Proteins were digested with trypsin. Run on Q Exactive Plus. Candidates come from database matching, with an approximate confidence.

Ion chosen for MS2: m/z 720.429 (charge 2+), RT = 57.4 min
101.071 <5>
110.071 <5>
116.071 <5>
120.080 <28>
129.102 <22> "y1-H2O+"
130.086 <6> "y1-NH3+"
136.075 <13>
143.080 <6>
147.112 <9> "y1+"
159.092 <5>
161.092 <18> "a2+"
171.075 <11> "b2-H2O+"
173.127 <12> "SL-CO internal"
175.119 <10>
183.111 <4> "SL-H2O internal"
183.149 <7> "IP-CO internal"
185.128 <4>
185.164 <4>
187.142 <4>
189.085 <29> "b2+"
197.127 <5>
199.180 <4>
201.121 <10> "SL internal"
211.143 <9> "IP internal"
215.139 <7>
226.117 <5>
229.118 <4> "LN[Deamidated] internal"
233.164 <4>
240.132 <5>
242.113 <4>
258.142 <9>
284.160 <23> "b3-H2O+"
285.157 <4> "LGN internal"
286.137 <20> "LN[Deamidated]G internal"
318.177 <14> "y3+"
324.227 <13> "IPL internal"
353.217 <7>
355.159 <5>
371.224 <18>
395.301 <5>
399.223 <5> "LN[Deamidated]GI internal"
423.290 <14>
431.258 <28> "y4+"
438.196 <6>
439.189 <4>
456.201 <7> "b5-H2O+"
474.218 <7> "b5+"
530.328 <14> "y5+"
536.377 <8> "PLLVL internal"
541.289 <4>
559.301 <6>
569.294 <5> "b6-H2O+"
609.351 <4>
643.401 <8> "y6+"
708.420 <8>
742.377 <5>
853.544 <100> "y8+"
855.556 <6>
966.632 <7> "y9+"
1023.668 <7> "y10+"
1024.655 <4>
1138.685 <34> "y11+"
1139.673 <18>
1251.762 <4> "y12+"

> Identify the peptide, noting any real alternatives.
TSLN[Deamidated]GIPLLVLGNK
Confidence: confident, 99%

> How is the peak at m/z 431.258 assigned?
The ion observed at m/z 431.258 is y4+. It represents the last 4 residues (LGNK), charge 1+.

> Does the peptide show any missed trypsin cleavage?
Missed cleavages: none.

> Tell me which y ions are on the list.
y1, y3, y4, y5, y6, y8, y9, y10, y11 and y12.